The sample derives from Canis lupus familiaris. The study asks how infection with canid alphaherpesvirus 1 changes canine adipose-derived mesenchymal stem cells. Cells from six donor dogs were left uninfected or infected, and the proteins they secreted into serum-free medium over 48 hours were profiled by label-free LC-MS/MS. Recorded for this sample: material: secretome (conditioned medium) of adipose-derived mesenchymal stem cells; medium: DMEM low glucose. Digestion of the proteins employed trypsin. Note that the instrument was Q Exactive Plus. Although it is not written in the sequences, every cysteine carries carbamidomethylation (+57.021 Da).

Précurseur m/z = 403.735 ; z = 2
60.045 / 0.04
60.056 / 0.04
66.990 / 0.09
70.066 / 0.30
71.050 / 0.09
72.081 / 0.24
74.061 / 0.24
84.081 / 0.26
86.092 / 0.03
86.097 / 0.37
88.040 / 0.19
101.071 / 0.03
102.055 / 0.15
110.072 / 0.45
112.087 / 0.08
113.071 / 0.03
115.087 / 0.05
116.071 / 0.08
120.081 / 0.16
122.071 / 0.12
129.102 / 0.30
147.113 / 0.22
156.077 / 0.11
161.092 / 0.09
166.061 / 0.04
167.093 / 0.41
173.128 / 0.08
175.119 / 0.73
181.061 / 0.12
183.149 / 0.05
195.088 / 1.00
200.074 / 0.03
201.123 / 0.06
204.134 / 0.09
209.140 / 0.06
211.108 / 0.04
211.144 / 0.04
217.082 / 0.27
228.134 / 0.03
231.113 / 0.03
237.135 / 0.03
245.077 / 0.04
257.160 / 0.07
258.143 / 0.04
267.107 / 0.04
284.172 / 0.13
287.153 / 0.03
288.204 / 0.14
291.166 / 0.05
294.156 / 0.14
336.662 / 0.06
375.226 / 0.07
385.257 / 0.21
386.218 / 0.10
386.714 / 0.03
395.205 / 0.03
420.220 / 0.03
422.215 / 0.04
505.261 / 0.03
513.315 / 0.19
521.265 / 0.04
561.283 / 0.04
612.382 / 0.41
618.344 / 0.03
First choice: GHVQPLR - 50% / GHVQPIR - 50%
The I/L forms fit the peaks equally well.
Measured neutral mass: 805.455 Da
Annotation, assuming the first:
- 195.088: b2+
- 175.119: y1+
- 110.072: H immonium
- 612.382: y5+
- 167.093: a2+
- 86.097: L/I immonium
- 70.066: P immonium
- 72.081: V immonium
- 385.257: y3+
- 513.315: y4+
- 288.204: y2+
- 294.156: b3+
- 112.087: R-NH3 immonium
- 375.226: y6++
- 257.160: y4++
- 209.140: HV-CO internal
- 183.149: PL-CO internal
- 211.144: PL internal
- 422.215: b4+
- 228.134: VQ internal
- 237.135: HV internal
- 101.071: Q immonium